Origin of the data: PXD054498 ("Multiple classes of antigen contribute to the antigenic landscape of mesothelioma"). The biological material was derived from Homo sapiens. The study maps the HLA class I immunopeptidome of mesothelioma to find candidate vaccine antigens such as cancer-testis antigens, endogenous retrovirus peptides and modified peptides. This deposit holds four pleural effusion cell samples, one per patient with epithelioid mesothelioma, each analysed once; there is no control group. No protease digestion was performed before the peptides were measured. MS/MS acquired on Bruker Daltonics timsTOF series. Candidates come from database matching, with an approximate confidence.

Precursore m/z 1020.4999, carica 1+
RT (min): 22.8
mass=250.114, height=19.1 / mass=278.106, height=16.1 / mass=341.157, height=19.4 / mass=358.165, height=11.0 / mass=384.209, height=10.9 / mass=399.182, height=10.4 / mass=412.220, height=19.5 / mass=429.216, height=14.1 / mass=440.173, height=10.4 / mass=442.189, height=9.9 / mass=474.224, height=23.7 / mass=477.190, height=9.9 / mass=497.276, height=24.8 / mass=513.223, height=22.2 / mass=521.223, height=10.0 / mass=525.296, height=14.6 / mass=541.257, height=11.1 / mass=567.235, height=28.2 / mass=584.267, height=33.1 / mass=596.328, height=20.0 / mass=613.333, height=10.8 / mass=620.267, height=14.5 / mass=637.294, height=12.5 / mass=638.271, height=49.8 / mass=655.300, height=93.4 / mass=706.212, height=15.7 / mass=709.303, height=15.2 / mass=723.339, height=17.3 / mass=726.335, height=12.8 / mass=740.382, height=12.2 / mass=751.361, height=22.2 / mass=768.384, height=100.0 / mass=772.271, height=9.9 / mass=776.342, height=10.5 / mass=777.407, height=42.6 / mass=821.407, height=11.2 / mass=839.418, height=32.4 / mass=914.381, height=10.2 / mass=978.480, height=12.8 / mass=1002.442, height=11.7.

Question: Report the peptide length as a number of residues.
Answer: The peptide is 10 residues long.

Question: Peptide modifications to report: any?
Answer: No modification to report.

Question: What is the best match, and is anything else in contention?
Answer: NEPTAAAIAY
Posterior probability: 95%
Other possibilities: none in contention

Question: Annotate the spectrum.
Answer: 768.384 b8+, 655.300 b7+, 638.271 b7-NH3+, 777.407 y8+, 584.267 b6+, 839.418 b9+, 567.235 b6-NH3+, 513.223 b5+, 751.361 b8-NH3+, 412.220 internal PTAAA, 525.296 internal PTAAAI, 637.294 b7-H2O+, 740.382 a8+, 821.407 b9-H2O+, 399.182 internal EPTA, 442.189 b4+